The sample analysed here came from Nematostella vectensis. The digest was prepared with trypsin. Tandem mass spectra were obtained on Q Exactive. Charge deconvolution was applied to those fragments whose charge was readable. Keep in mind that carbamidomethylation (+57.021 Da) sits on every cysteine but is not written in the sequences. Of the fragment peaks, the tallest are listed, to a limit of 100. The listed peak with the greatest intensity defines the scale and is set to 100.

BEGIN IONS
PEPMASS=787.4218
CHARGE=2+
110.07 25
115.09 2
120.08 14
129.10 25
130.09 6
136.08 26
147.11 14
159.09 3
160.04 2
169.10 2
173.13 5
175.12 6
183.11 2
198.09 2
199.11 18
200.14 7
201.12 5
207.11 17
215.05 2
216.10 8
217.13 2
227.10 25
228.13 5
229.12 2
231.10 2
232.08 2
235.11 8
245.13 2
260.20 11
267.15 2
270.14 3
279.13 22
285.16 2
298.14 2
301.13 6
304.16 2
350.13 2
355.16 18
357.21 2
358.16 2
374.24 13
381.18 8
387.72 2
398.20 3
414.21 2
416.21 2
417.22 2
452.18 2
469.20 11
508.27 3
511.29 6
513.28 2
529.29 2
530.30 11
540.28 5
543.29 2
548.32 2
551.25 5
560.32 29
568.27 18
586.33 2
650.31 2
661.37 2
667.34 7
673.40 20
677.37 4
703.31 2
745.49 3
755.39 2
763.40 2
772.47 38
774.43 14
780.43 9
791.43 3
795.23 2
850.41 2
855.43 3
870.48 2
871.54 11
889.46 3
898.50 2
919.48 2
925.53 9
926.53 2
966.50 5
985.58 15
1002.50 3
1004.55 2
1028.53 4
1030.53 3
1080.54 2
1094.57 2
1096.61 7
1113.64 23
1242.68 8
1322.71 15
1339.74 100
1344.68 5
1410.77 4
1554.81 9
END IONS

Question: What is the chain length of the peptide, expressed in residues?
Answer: Peptide length = 13 residues.

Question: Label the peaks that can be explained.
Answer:
  147.11 y1 +K
  260.20 y2 +I
  374.24 y3 +N
  560.32 y4 +W
  673.40 y5 +I
  772.47 y6 +V
  871.54 y7 +V
  985.58 y8 +N
  1113.64 y9 +Q
  1242.68 y10 +E
  1339.74 y11 +P
  1410.77 y12 +A
  235.11 b2 +YA
  703.31 b6
  129.10 y1-H2O
  130.09 y1-NH3
  357.21 y3-NH3
  543.29 y4-NH3
  1096.61 y9-NH3
  1322.71 y11-NH3
  661.37 y11-H2O++
  207.11 a2
  304.16 a3
  169.10 internal AP
  199.11 internal PE-CO
  200.14 internal NI-CO
  227.10 internal PE
  228.13 internal NI
  298.14 internal APE
  301.13 internal WN
  355.16 internal PEQ
  414.21 internal IWN
  469.20 internal PEQN
  513.28 internal VIWN
  568.27 internal PEQNV
  667.34 internal PEQNVV
  136.08 Imm-Y
  159.09 Imm-W

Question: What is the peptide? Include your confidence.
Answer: YAPEQNVVIWNIK
Assignment confidence: secure

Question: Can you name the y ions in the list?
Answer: y1, y2, y3, y4, y5, y6, y7, y8, y9, y10, y11 and y12.

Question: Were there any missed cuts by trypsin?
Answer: Missed sites: 0.

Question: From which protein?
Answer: MHD domain-containing protein (NEMVEDRAFT_v1g162648, A7RTW3), residues 334 to 346.

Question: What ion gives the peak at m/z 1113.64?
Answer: The m/z 1113.64 peak is y9, meaning the last 9 residues (QNVVIWNIK), charge 1+.